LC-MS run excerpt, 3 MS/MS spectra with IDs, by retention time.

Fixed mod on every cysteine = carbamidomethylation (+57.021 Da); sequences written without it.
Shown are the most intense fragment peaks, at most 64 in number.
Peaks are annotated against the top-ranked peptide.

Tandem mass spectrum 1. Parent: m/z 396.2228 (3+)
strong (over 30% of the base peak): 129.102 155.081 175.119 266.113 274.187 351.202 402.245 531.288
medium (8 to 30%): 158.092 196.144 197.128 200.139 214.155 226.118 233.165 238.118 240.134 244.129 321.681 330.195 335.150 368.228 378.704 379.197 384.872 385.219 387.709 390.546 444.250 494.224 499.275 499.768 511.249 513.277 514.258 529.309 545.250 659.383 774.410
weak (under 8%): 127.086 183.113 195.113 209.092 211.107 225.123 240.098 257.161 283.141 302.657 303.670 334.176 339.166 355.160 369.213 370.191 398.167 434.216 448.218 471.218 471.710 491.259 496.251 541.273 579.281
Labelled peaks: 158.092: y1-NH3 | 175.119: y1 | 244.129: int DK | 257.161: y2-NH3 | 274.187: y2 | 283.141: b2-NH3 | 321.681: y5-NH3^2 | 330.195: y5^2 | 378.704: y6-H2O^2 | 379.197: y6-NH3^2 | 385.219: y3-NH3 | 387.709: y6^2 | 390.546: parent-NH3^3 | 402.245: y3 | 444.250: y7^2 | 499.275: y8-H2O^2 | 499.768: y8-NH3^2 | 511.249: b4-NH3 | 513.277: y4-H2O | 514.258: y4-NH3 | 531.288: y4 | 659.383: y5 | 774.410: y6
Peptide call: (+43.01)-KQLDKEQVR
Match probability: 0.99
Elemental formula: C49H87N17O17; Protein match: Ribosomal L1 domain-containing protein 1 (RSL1D1, O76021)

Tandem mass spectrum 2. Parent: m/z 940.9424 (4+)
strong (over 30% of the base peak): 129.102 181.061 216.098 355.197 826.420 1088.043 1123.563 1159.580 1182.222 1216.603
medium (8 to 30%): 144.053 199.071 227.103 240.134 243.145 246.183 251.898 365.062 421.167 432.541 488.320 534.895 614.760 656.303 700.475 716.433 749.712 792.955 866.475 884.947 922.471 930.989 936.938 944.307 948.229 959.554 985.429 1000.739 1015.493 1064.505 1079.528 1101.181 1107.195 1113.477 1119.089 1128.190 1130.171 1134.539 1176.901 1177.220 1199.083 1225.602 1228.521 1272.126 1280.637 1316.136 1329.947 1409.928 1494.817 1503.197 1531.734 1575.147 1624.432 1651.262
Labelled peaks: 129.102: y1-H2O | 199.071: b2-NH3 | 216.098: b2 | 246.183: y2 | 355.197: int PEK | 488.320: y4 | 656.303: int PEKWD | 716.433: y6 | 959.554: y8 | 1079.528: y18-NH3^2 | 1088.043: y18^2 | 1123.563: y19^2 | 1182.222: y30^3 | 1216.603: y21^2 | 1272.126: y22-NH3^2 | 1280.637: y22^2 | 1316.136: y23^2 | 1651.262: y28-NH3^2
Peptide call: SQPEKWDEEAQDAAGEEEKEQEKEKDVENKVK via the M+1 peak
Match probability: 0.90
Elemental formula: C157H247N43O64; Protein match: Cancer/testis antigen family 47 member B1 (CT47B1, P0C2W7)

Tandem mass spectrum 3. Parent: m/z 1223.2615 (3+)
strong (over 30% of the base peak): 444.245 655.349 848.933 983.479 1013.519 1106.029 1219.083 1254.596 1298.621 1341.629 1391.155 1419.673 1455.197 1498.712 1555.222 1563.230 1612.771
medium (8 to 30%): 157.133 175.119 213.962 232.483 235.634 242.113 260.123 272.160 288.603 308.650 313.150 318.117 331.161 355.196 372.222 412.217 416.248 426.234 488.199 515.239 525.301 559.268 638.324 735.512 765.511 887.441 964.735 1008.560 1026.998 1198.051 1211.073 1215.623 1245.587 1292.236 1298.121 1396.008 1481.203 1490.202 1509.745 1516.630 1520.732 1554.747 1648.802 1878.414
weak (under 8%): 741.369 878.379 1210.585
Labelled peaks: 157.133: a2 | 175.119: y1 | 242.113: int SPG | 260.123: int AST | 272.160: b3 | 331.161: int ASTA | 355.196: b4-H2O | 416.248: a5 | 426.234: b5-H2O | 444.245: b5 | 525.301: b6-H2O | 638.324: y6-NH3 | 655.349: y6 | 741.369: b8-H2O | 848.933: y16^2 | 887.441: b10 | 983.479: y19^2 | 1013.519: y9 | 1026.998: y20^2 | 1106.029: y22^2 | 1219.083: y24^2 | 1245.587: y25-H2O^2 | 1254.596: y25^2 | 1298.121: y26^2 | 1298.621: y26^2 iso1 | 1341.629: y27^2 | 1391.155: y28^2 | 1419.673: y29^2 | 1455.197: y30^2 | 1490.202: y31-NH3^2 | 1498.712: y31^2 | 1563.230: y32^2 | 1612.771: y33^2
Peptide call: LASTAVESAGVSSAPEGTSPGDRLGNAGDVCVPQASPR
Match probability: 0.90
Elemental formula: C150H247N47O58S; Protein match: Coiled-coil domain-containing protein 8 (CCDC8, Q9H0W5)

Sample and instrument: Source species: Homo sapiens. The sample: clinical group: histologically normal; time: fetal; material: ovary; extract: basic reversed-phase peptide fractionation; method: basic reversed-phase fractionation, LTQ Orbitrap Elite; fraction: 04. Proteolysis: trypsin. Peptides were fragmented with HCD.